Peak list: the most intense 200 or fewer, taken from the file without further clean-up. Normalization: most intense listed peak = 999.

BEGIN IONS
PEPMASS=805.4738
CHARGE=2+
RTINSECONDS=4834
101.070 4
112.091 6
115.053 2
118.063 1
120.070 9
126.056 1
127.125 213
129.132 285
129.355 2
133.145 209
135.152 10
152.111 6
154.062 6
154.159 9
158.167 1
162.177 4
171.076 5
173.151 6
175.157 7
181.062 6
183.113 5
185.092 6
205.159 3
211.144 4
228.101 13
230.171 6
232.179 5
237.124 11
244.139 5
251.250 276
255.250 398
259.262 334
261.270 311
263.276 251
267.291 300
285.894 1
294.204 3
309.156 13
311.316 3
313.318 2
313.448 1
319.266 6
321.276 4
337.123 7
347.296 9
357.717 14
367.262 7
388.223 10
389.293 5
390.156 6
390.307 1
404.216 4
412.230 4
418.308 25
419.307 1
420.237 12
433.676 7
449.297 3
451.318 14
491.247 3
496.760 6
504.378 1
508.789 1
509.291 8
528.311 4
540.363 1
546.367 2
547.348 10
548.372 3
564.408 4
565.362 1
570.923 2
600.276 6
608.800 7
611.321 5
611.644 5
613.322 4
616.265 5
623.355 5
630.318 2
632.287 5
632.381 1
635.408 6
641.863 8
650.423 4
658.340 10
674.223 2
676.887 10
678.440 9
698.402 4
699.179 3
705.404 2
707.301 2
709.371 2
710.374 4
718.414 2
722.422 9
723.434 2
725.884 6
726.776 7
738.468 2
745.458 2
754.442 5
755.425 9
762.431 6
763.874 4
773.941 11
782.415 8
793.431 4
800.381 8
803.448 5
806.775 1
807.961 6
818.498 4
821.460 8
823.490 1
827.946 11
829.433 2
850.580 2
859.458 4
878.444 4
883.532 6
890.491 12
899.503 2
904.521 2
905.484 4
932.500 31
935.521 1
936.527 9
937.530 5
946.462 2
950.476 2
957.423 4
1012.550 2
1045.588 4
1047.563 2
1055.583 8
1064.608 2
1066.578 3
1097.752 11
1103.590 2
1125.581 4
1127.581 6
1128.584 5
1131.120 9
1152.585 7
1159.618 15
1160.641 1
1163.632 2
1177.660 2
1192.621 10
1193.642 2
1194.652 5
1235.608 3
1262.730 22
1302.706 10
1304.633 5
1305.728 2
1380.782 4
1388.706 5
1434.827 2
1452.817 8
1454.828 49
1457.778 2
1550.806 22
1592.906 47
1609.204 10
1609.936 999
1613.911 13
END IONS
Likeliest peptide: [+304.2071]-LQQEELNK[+304.2071] [0.40]; something unlisted [0.60]
Precursor neutral mass: 1608.933 Da
Ion assignments: y1 (451.318); y2 (565.362); y3 (678.440); y5 (936.527); y6 (1064.608); b2 (546.367); b4 (803.448); b5 (932.500); b6 (1045.588); b7 (1159.618); y6-NH3 (1047.563); a1 (390.307); prec (1609.936); Imm-Q (101.070); reporter (127.125); reporter (129.132); reporter (133.145); reporter (135.152); y5 isotope (937.530)

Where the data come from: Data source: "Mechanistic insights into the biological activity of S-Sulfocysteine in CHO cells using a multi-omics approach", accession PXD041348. The sample material stems from Cricetulus griseus. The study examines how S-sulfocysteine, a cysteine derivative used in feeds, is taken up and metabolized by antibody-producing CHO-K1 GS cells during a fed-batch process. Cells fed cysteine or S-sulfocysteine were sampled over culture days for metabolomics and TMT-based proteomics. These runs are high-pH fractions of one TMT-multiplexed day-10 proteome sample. Experimental condition: run type: fraction series; strain: CHO-K1 GS; material: cells; extract: tryptic peptides, high pH reversed-phase fraction; fraction: fraction 2. The peptides come from proteins digested with trypsin. The mass spectrometer used for acquisition was timsTOF Pro.